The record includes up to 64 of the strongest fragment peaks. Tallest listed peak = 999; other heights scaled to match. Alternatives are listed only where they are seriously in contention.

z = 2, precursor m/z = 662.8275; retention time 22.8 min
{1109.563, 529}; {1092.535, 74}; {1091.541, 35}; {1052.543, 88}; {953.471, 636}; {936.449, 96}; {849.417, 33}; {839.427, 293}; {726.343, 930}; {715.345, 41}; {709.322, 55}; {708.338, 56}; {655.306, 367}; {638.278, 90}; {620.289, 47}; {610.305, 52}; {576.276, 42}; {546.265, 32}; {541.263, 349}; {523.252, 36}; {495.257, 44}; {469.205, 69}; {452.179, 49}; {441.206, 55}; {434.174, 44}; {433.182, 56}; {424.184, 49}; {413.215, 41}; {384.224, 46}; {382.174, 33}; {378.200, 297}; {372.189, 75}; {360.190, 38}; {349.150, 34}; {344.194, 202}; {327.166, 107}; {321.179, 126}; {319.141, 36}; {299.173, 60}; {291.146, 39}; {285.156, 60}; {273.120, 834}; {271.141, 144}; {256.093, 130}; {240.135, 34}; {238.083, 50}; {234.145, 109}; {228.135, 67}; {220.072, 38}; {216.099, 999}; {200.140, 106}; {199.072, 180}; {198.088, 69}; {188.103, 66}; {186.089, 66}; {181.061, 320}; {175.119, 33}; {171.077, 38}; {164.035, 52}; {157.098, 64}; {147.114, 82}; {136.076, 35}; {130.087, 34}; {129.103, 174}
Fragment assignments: 147.114 [y1 +K], 234.145 [y2 +S], 321.179 [y3 +S], 378.200 [y4 +G], 541.263 [y5 +Y], 655.306 [y6 +N], 726.343 [y7 +A], 839.427 [y8 +I], 953.471 [y9 +N], 1052.543 [y10 +V], 1109.563 [y11 +G], 216.099 [b2 +SQ], 273.120 [b3 +G], 372.189 [b4 +V], 129.103 [y1-H2O], 130.087 [y1-NH3], 360.190 [y4-H2O], 523.252 [y5-H2O], 638.278 [y6-NH3], 708.338 [y7-H2O], 709.322 [y7-NH3], 936.449 [y9-NH3], 1091.541 [y11-H2O], 1092.535 [y11-NH3], 610.305 [y12-H2O++], 198.088 [b2-H2O], 199.072 [b2-NH3], 256.093 [b3-NH3], 469.205 [b5-NH3], 188.103 [a2], 344.194 [a4], 157.098 [int(GV)], 186.089 [int(QG)], 200.140 [int(NI-CO)], 228.135 [int(NI)], 271.141 [int(GVN)], 285.156 [int(QGV)], 299.173 [int(NIA)], 349.150 [int(ANY)], 384.224 [int(GVNI)], 413.215 [int(NIAN)], 136.076 [imm. Y]
Best hit: SQGVNIANYGSSK
Posterior probability: 99%
Other contenders: none close
Formula: C55H89N17O21
Theoretical neutral mass: 1323.6419 Da
Precursor mass error: -1.1 ppm
Residues whose order the peaks leave open: S1-Q2

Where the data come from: Protease: trypsin. Peptides were fragmented with HCD.